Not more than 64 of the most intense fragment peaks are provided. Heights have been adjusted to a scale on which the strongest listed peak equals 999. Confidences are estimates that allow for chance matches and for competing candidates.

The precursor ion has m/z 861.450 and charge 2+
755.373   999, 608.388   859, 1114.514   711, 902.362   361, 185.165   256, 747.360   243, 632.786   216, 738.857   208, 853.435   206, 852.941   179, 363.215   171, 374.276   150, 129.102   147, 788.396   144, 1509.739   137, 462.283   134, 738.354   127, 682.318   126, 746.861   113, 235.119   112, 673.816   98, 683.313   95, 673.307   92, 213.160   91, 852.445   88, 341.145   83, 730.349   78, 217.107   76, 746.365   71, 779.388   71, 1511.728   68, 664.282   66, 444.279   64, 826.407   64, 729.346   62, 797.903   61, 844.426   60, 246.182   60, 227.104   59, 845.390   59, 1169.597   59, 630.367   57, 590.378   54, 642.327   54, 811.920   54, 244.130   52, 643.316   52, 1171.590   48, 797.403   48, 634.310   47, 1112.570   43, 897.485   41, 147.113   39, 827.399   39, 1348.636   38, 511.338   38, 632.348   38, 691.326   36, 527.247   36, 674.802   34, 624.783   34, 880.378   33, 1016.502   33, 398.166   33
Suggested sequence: VIPENGPAAQDPHKVK plus a sodium ion in place of a proton (+21.982 Da), site not determined (high, 90%)
Protein: 2-oxoglutarate dehydrogenase complex component E1 (Ogdh, Q60597); Protein's organism: Mus musculus; Precursor neutral mass: 1720.885 Da
Peak labels:
147.113  y1
246.182  y2
374.276  y3
511.338  y4
608.388  y5
1112.570  y10
1169.597  y11
642.327  y12(2+)
1509.739  y14
755.373  y14(2+)
811.920  y15(2+)
213.160  b2
1114.514  b11
1348.636  b13
738.857  b14(2+)
788.396  b15(2+)
129.102  y1-H2O
746.365  y14-H2O(2+)
746.861  y14-NH3(2+)
730.349  b14-NH3(2+)
779.388  b15-H2O(2+)
185.165  a2
852.445  p-H2O(2+)
852.941  p-NH3(2+)
227.104  int PE
235.119  int PH
341.145  int PEN
363.215  int PHK
398.166  int PENG
462.283  int PHKV

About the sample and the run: This one is from Mus musculus. NP40 lysis; anti-ARAF immunoprecipitation with protein-A magnetic beads; on-bead trypsin/LysC digestion; C18 StageTip desalting; nanoLC on a 50 cm C18 column; Q Exactive HF-X, data-dependent top-20 HCD, label-free. Conditions of this sample: strain: NRAS-mutated mouse melanoma cells; material: cultured melanoma cells; medium: HAM F-12 with 10% fetal bovine serum; extract: anti-ARAF immunoprecipitation, on-bead tryptic digest. Digestion of the proteins employed trypsin. MS instrument: Q Exactive HF-X | fragmentation: HCD.